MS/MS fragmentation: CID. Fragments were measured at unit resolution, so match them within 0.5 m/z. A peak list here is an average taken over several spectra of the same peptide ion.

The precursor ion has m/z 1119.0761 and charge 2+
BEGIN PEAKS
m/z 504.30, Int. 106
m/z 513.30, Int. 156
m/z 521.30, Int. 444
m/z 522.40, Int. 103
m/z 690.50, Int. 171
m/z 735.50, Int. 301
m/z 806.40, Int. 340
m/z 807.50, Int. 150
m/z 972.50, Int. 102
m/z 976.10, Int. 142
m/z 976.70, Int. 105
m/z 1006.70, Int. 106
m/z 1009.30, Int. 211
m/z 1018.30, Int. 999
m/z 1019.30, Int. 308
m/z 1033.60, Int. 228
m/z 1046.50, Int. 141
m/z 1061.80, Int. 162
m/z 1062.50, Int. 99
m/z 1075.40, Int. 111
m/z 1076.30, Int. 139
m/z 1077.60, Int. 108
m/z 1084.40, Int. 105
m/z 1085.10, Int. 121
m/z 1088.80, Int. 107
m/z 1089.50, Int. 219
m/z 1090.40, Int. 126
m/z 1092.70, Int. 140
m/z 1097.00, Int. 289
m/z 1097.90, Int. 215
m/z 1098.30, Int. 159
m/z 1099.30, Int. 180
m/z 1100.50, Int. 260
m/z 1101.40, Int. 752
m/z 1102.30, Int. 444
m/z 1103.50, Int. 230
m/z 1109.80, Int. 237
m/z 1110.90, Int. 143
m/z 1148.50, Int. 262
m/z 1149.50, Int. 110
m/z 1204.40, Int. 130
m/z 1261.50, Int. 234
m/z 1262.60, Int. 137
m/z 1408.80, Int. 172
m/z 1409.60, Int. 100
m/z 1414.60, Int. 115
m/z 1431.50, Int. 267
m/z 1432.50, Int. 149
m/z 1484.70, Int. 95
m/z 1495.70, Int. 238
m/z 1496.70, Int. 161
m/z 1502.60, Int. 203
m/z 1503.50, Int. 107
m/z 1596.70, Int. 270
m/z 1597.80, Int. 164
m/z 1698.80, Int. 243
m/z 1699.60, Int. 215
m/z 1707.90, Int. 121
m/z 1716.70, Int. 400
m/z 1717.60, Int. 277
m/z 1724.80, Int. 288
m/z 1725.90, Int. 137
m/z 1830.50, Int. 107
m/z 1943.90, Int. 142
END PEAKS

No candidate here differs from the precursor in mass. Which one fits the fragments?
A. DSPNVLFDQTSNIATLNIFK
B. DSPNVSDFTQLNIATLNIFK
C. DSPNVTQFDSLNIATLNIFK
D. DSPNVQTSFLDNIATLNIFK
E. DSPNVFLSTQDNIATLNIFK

It is D, DSPNVQTSFLDNIATLNIFK.

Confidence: 99%
Fragment assignments:
521.30	y4
735.50	y6
806.40	y7
1033.60	y9
1148.50	y10
1261.50	y11
1408.80	y12
1495.70	y13
1596.70	y14
1724.80	y15
1018.30	y18^2
1061.80	y19^2
513.30	b5
976.10	b9
1089.50	b10
1204.40	b11
1431.50	b13
1502.60	b14
1716.70	b16
1943.90	b18
1414.60	b13-NH3
1484.70	b14-H2O
1698.80	b16-H2O
1109.80	p-H2O^2
522.40	y4 isotope
807.50	y7 isotope
1090.40	b10 isotope
1149.50	y10 isotope
1262.60	y11 isotope
1432.50	b13 isotope
1496.70	y13 isotope
1503.50	b14 isotope
1597.80	y14 isotope
1717.60	b16 isotope
1725.90	y15 isotope